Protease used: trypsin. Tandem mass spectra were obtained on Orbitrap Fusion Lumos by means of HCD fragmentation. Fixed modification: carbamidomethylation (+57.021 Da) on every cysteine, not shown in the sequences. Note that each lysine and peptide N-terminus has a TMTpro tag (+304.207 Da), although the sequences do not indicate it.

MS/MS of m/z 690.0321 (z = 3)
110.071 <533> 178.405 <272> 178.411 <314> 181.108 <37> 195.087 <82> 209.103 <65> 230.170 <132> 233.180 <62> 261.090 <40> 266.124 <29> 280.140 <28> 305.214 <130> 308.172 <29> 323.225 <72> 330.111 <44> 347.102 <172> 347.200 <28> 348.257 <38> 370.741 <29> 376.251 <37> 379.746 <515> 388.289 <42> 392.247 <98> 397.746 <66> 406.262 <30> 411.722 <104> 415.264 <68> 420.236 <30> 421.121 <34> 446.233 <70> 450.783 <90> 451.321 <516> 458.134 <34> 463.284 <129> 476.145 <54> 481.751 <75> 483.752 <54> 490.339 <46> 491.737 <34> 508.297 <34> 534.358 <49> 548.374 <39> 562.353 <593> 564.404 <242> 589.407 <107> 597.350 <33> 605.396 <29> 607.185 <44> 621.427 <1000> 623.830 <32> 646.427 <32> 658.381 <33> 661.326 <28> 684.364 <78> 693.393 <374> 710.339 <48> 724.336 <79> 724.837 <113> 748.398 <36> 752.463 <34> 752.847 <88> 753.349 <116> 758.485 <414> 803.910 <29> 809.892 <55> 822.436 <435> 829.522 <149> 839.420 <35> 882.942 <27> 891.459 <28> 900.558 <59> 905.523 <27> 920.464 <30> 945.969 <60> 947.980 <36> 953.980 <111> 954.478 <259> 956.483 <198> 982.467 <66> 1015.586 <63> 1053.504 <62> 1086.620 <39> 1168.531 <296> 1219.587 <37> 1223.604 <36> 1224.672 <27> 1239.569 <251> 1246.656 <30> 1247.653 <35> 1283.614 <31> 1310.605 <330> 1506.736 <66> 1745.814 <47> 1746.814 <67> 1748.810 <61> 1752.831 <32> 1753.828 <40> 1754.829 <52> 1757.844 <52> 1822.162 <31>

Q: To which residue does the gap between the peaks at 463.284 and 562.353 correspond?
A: It works out to 99.069, which fits valine (V) (residue mass 99.068).

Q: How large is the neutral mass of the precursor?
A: Neutral mass = 3 × (m/z − 1.00728) = 2067.074 Da.

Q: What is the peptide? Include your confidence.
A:
1. SAVMECADAAHGLK, almost certain

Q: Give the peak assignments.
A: 110.071 = Imm-H; 181.108 = int(AH-CO); 195.087 = int(HG); 209.103 = int(AH); 261.090 = int(ME); 266.124 = int(AHG); 280.140 = int(AAH); 305.214 = tag ion; 308.172 = int(HGL); 347.102 = int(CAD); 379.746 = y4(2+); 392.247 = b1; 415.264 = y5(2+); 421.121 = int(MEC); 450.783 = y6(2+); 451.321 = y1; 463.284 = b2; 476.145 = int(ECAD); 508.297 = y7(2+); 534.358 = a3; 562.353 = b3; 564.404 = y2; 621.427 = y3; 623.830 = y9(2+); 684.364 = precursor-NH3(3+); 693.393 = b4; 724.336 = b11(2+); 724.837 = b11(2+) 13C; 752.847 = b12(2+); 753.349 = b12(2+) 13C; 758.485 = y4; 822.436 = b5; 829.522 = y5; 900.558 = y6; 954.478 = a6; 982.467 = b6; 1015.586 = y7; 1053.504 = b7; 1086.620 = y8; 1168.531 = b8; 1239.569 = b9; 1246.656 = y9; 1247.653 = y9 13C; 1310.605 = b10; 1506.736 = y11

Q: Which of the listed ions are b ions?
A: b1, b2, b3, b4, b5, b6, b7, b8, b9, b10, b11 and b12.

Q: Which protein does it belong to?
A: GMP reductase 2 (GMPR2, Q9P2T1), residues 200 to 213.

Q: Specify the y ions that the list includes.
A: y1, y2, y3, y4, y5, y6, y7, y8, y9 and y11.

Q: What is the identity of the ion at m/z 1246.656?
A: The peak at m/z 1246.656 is y9: the last 9 residues (CADAAHGLK), charge 1+.